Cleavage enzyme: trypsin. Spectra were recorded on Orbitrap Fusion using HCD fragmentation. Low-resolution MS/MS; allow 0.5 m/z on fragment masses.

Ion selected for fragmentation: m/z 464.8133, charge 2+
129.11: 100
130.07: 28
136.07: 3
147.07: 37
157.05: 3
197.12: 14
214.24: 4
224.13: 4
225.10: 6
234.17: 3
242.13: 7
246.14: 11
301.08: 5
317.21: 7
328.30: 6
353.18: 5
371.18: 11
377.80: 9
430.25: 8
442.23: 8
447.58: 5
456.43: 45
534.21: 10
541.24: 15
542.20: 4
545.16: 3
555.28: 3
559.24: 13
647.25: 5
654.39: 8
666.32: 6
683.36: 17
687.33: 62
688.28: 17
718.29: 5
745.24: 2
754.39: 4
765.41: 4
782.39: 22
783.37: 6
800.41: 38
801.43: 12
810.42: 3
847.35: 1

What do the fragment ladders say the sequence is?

The 2+ precursor at m/z 464.8133 corresponds to a neutral mass of 927.612 Da.

The y-ion series, read from the C-terminus, with a start of 19.018 (water plus a proton):
y1 147.07: +128.05 = K/Q
y2 246.14: +99.07 = V
y3 317.21: +71.07 = A
y4 430.25: +113.04 = L/I
y5 559.24: +128.99 = E
y6 687.33: +128.09 = K/Q
y7 800.41: +113.08 = L/I
Subtract the last y ion from the whole peptide (MH+): 128.21 = K/Q

b ladder from the N-terminus, baseline proton = 1.007:
b2 242.13: +241.12 = a mass that would fit K/Q + L/I
b? 683.36: +441.23 = a gap, left open
b? 782.39: +99.03 = V
From the last b ion up to MH+ less water: 128.22 = K/Q

Peptide: KIKELAVK | calculated mass: 927.612 Da. The steps do not tell L from I or K from Q, so the letters chosen there are not shown by the ladders.

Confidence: almost certain
Explained peaks:
- 129.11: y1-H2O
- 147.07: y1
- 214.24: a2
- 224.13: b2-H2O
- 225.10: b2-NH3
- 242.13: b2
- 246.14: y2
- 317.21: y3
- 353.18: b3-NH3
- 430.25: y4
- 541.24: y5-H2O
- 559.24: y5
- 666.32: b6-NH3
- 683.36: b6
- 687.33: y6
- 688.28: y6 M+1
- 765.41: b7-NH3
- 782.39: b7
- 800.41: y7
- 801.43: y7 M+1